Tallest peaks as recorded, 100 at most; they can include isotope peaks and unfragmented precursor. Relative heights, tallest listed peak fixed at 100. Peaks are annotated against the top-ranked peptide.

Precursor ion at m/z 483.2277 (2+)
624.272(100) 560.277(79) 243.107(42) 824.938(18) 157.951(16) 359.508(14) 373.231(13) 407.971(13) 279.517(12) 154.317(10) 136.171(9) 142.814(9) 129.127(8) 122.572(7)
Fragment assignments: 624.272 [y6] | 243.107 [b3 +GGQ] | 560.277 [y6-64]
Possible identities:
  GGQVGSASM(+15.99)R (low)
Precursor neutral mass: 964.441 Da

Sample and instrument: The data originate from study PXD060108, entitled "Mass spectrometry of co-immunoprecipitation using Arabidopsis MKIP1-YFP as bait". Taxonomy: Arabidopsis thaliana. Digestion protease: trypsin. Analysis was carried out on Q Exactive. Fragments with a clear isotope pattern were recalculated as singly charged ions.